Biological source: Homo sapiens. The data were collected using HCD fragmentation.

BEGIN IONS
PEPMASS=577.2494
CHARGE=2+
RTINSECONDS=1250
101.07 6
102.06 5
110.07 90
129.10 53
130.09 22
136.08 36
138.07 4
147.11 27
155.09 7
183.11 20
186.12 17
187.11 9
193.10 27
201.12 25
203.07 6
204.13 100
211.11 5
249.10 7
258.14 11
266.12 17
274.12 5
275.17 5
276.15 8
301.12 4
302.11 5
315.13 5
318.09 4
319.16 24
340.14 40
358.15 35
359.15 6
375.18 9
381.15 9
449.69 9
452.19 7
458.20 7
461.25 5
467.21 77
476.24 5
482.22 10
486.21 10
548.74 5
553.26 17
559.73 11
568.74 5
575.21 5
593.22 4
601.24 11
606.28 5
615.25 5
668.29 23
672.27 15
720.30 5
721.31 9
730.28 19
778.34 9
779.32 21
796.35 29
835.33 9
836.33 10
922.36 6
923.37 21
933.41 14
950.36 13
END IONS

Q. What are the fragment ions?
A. 147.11: y1 | 204.13: y2 | 319.16: y3 | 482.22: y4 | 553.26: y5 | 668.29: y6 | 796.35: y7 | 933.41: y8 | 467.21: y8(2+) | 548.74: y9(2+) | 358.15: b3 | 486.21: b4 | 601.24: b5 | 301.12: b5(2+) | 672.27: b6 | 835.33: b7 | 950.36: b8 | 129.10: y1-H2O | 130.09: y1-NH3 | 186.12: y2-H2O | 187.11: y2-NH3 | 778.34: y7-H2O | 779.32: y7-NH3 | 458.20: y8-H2O(2+) | 340.14: b3-H2O | 193.10: a2 | 568.74: prec-NH3(2+) | 266.12: internal HQ | 315.13: internal QDA | 381.15: internal HQD | 452.19: internal HQDA | 101.07: Q immonium | 110.07: H immonium | 136.08: Y immonium | 836.33: b7+i

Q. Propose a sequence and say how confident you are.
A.
#1 GYHQDAYDGK | 0.99

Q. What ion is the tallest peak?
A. Ion y2 is the peak at m/z 204.13: the last 2 residues (GK), charge 1+.

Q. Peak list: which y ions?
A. y1, y2, y3, y4, y5, y6, y7, y8 and y9.

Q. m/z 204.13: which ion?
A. The peak at m/z 204.13 is y2: the last 2 residues (GK), charge 1+.

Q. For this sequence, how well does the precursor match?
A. The m/z should be 577.2491 in theory, so the error is +0.6 ppm.